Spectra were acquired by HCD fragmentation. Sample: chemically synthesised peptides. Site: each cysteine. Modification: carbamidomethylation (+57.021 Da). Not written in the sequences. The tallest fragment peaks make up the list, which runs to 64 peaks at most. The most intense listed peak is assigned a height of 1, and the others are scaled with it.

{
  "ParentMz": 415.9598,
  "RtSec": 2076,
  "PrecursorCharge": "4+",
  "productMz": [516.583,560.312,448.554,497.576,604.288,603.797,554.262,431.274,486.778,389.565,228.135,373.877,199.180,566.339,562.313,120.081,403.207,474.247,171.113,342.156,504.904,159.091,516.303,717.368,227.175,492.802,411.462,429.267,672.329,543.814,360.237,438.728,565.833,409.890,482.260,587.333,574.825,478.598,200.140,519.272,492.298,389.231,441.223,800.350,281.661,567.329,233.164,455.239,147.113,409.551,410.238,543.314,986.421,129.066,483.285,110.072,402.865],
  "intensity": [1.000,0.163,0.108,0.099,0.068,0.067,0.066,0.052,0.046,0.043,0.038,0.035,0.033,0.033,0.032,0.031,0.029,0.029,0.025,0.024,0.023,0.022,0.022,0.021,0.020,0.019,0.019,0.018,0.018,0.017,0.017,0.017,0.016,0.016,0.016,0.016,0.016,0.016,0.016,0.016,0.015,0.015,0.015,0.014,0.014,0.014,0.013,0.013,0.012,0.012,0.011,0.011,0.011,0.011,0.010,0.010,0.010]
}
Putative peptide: IGFHVCAAGWMAKGR
Probability: 99%
Monoisotopic mass: 1659.8126 Da; Observed mass: 1659.810 Da; Residues whose order the peaks leave open: G9-W10, K13-R15
Peak labels:
Imm-H	110.07
Imm-F	120.08
internal AG	129.07
Imm-W	159.09
b2+	171.11
internal AK	200.14
y5++	281.66
internal GFH	342.16
y3+	360.24
y11+++	402.87
y7++	403.21
prec-H2O++++	411.46
y4+	431.27
y8++	438.73
internal GFHV	441.22
y12+++	448.55
b4+	455.24
y9++	474.25
y13+++	497.58
y14+++	516.58
y10++	554.26
y5+	562.31
y11++	603.80
y12++	672.33